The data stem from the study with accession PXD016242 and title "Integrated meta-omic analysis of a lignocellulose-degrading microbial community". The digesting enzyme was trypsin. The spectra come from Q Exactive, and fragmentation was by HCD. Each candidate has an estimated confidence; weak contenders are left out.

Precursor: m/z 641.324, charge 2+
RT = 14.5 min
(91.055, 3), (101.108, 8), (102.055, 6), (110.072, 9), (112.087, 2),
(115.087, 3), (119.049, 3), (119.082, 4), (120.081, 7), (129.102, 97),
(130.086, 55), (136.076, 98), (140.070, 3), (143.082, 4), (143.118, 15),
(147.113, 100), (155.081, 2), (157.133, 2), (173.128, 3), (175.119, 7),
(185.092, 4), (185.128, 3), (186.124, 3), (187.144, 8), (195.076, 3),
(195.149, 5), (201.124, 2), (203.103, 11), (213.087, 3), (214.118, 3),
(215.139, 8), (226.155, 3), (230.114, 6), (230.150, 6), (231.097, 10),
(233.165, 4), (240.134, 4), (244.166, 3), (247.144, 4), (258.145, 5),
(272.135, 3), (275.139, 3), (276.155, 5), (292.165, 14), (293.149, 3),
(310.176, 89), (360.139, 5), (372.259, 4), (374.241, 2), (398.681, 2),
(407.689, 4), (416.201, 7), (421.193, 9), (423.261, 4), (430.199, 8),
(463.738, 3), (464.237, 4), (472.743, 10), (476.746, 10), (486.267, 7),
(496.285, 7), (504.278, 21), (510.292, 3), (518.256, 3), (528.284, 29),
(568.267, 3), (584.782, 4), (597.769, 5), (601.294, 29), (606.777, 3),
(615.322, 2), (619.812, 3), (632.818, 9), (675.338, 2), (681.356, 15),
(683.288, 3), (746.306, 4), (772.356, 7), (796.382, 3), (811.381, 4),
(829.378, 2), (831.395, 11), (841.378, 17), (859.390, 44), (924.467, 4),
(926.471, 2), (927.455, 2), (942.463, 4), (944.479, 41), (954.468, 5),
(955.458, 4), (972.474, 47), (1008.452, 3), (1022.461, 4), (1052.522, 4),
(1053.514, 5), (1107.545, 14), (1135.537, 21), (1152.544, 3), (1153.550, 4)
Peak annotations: imm(K) = 101.108 | imm(R-NH3) = 112.087 | y1-H2O+ = 129.102 | y1-NH3+ = 130.086 | imm(Y) = 136.076 | y1+ = 147.113 | internal SI-CO = 173.128 | a2+ = 187.144 | internal SI = 201.124 | b2+ = 215.139 | internal DR = 272.135 | y2-H2O+ = 292.165 | y2-NH3+ = 293.149 | y2+ = 310.176 | b8-H2O++ = 421.193 | y3+ = 423.261 | b8++ = 430.199 | y8++ = 476.746 | b4+ = 486.267 | y4+ = 510.292 | b10++ = 568.267 | y10++ = 584.782 | b5+ = 601.294 | precursor-NH3++ = 632.818 | y6+ = 681.356 | b7+ = 772.356 | y7+ = 796.382 | a8+ = 831.395 | b8-H2O+ = 841.378 | b8+ = 859.390 | a9+ = 944.479 | b9-H2O+ = 954.468 | b9+ = 972.474 | a10+ = 1107.545 | b10+ = 1135.537
Putative peptide: ITDRN[+0.9840]GNSIYK
Confidence: near certain, 99%
Modified residues: deamidation on N5; Theoretical neutral mass: 1280.6361 Da; Taxon: Acetivibrio thermocellus